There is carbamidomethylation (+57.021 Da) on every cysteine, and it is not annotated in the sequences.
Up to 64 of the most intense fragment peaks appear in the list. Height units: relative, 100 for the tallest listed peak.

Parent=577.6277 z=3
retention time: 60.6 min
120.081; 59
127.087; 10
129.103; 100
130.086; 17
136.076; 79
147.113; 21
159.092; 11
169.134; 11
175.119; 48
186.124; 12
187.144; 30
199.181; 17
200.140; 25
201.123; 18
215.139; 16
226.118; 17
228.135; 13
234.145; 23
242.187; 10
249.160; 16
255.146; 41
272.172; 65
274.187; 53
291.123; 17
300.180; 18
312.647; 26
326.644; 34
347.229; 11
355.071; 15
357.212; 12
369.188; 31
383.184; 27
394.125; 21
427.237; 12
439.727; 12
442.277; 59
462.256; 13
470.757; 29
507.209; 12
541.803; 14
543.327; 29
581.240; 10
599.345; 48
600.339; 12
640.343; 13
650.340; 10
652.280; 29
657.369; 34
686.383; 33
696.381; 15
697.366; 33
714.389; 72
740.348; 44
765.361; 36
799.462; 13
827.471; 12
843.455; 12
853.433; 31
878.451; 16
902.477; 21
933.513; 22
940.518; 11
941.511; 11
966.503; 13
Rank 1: DN(+0.98)GRHALIIYDDLSK
Estimated confidence: probable, 90%
Mods: deamidation on N2
Calculated monoisotopic mass: 1729.8635 Da
Error: -1.3 ppm
Bonds covered: 9 of 14
Source protein: ATPase F1/V1/A1 complex alpha/beta subunit nucleotide-binding domain-containing protein (DPMN_112921, A0A9D4QRC8)
Measured neutral mass: 1729.861 Da
Peak annotations:
129.103  y1-H2O
130.086  y1-NH3
136.076  imm. Y
147.113  y1
234.145  y2
291.123  b5^2+
326.644  b6^2+
347.229  y3
383.184  b7^2+
394.125  internal YDD
439.727  b8^2+
462.256  y4
507.209  internal IYDD
581.240  b5
652.280  b6
740.348  y6
765.361  b7
853.433  y7
878.451  b8
966.503  y8

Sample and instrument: The sample is from Dreissena polymorpha. enzyme=trypsin. The instrument used was Q Exactive.